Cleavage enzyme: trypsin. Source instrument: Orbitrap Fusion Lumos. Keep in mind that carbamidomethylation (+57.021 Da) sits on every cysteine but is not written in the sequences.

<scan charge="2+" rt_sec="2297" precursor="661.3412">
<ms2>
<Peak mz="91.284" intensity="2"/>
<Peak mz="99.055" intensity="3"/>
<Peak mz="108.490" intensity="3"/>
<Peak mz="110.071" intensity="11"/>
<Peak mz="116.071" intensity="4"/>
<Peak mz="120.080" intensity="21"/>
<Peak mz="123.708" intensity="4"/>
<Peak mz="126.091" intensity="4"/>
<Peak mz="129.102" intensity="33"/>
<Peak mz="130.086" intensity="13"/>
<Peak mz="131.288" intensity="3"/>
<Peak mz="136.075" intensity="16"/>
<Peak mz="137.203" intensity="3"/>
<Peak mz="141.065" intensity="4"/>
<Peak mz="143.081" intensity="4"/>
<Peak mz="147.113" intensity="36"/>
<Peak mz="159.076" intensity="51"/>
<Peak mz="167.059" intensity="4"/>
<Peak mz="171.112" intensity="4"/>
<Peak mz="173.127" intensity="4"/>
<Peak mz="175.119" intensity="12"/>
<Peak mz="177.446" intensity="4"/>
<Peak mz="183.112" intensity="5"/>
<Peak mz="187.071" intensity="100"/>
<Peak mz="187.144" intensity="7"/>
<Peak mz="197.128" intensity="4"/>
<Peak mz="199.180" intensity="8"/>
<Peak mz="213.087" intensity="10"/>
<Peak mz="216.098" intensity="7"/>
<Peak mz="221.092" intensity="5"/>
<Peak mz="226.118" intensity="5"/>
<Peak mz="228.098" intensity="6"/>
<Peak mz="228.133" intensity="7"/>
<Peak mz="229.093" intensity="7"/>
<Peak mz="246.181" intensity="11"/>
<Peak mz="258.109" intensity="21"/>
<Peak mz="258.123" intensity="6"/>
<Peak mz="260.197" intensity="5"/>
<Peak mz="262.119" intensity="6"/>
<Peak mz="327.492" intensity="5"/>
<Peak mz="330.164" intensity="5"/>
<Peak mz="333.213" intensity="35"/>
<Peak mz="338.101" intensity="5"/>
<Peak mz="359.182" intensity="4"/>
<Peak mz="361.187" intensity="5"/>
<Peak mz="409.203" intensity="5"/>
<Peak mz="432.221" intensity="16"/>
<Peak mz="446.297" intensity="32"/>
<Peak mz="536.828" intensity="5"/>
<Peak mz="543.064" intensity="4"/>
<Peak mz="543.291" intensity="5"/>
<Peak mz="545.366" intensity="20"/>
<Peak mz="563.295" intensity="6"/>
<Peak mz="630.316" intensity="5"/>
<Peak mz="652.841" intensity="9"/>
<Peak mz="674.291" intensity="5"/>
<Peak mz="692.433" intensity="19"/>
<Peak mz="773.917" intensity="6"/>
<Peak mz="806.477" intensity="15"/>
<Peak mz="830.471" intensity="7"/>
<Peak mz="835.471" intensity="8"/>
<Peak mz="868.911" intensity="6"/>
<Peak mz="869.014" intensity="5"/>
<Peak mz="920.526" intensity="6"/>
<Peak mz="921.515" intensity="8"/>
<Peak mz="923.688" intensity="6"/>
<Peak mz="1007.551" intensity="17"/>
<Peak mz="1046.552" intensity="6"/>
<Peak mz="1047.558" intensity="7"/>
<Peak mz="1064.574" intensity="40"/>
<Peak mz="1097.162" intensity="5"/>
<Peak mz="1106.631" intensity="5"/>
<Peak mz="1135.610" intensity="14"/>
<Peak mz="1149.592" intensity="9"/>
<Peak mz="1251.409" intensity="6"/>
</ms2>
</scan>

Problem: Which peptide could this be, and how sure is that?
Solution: DAAGSNNFVLSVK, near certain, 99%

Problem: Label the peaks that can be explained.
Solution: 147.113: y1 +K, 246.181: y2 +V, 333.213: y3 +S, 446.297: y4 +L, 545.366: y5 +V, 692.433: y6 +F, 806.477: y7 +N, 920.526: y8 +N, 1007.551: y9 +S, 1064.574: y10 +G, 1135.610: y11 +A, 187.071: b2 +DA, 258.109: b3 +A, 129.102: y1-H2O, 130.086: y1-NH3, 159.076: a2, 143.081: internal AA, 216.098: internal AGS, 229.093: internal NN, 262.119: internal NF, 361.187: internal NFV, 120.080: immonium F

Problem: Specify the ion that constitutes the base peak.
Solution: The peak at m/z 187.071 is the ion b2, which here means the first 2 residues (DA), charge 1+.

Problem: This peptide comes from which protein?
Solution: DNA-binding protein (CUC04_10330, A0A2G9ID89), residues 71 to 83; the same sequence is also encoded elsewhere (other genes: 6).

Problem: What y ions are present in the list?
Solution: y1, y2, y3, y4, y5, y6, y7, y8, y9, y10 and y11.

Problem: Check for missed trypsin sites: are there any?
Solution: None.